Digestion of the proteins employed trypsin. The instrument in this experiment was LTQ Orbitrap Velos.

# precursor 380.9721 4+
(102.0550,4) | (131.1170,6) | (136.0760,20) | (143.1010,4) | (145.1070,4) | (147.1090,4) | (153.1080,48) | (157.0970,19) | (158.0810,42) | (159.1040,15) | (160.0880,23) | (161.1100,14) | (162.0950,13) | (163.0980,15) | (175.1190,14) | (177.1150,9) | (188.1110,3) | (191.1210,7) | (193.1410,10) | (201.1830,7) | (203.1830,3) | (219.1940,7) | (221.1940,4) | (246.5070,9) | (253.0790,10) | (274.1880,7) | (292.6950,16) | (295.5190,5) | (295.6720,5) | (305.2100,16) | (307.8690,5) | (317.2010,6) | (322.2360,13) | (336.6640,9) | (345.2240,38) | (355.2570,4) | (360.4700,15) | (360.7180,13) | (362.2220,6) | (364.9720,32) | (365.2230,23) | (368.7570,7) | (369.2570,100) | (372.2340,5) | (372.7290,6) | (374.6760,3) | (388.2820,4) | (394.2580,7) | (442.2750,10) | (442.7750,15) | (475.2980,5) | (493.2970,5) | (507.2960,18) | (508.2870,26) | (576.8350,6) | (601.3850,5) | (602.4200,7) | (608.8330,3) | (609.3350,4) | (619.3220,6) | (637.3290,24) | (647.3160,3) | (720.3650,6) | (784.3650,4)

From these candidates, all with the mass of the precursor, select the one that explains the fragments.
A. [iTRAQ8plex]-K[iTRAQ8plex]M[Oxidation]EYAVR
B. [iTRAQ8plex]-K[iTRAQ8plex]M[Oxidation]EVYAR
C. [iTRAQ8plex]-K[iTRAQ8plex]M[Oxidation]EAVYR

Final answer: A, [iTRAQ8plex]-K[iTRAQ8plex]M[Oxidation]EYAVR. Matched b and y ions: 9 for A, 7 for B and 7 for C.

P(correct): 99%
Peaks accounted for: imm(E) at 102.0550; imm(Y) at 136.0760; y5++++ at 160.0880; y1+ at 175.1190; y2+ at 274.1880; whole tag at 305.2100; y3+ at 345.2240; parent-CH4SO++++ at 364.9720; parent-CH4SO++++ 13C at 365.2230; b1++ at 369.2570; b2++ at 442.7750; b3++ at 507.2960; y4+ at 508.2870; y5-H2O+ at 619.3220; y5+ at 637.3290; y6-CH4SO+ at 720.3650; y6+ at 784.3650